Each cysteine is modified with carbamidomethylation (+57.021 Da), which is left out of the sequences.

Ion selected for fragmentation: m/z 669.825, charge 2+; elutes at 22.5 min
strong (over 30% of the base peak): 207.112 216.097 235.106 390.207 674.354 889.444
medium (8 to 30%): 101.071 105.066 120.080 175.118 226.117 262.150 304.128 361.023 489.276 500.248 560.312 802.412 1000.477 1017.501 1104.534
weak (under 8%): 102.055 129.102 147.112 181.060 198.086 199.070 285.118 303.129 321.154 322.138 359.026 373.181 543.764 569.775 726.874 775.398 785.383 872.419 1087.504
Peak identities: 175.12: y1 +R, 262.15: y2 +S, 390.21: y3 +Q, 489.28: y4 +V, 560.31: y5 +A, 674.35: y6 +N, 802.41: y7 +Q, 889.44: y8 +S, 1017.50: y9 +Q, 1104.53: y10 +S, 235.11: b2 +SF, 322.14: b3 +S, 373.18: y3-NH3, 785.38: y7-NH3, 872.42: y8-NH3, 1000.48: y9-NH3, 500.25: y9-H2O++, 1087.50: y10-NH3, 543.76: y10-H2O++, 304.13: b3-H2O, 207.11: a2, 198.09: int(SQ-H2O), 216.10: int(SQ), 285.12: int(SQS-H2O), 303.13: int(SQS), 101.07: imm Q, 120.08: imm F
Peptide call: SFSQSQNAVQSR 99%
PTMs: none | Calculated monoisotopic mass: 1337.6324 Da | Explained intensity: 87% | Bonds covered: 10 of 11 | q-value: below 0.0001 | Stretches of unproven order: S1-F2

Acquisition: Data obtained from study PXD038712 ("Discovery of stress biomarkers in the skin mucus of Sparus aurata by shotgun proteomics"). The sample analysed here came from Sparus aurata. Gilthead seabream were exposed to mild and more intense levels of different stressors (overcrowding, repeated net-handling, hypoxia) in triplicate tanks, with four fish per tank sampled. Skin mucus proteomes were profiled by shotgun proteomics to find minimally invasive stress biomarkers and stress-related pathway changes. Recorded for this sample: material: skin mucus; treatment: hypoxia. Cleaved with trypsin. Instrument = Q Exactive.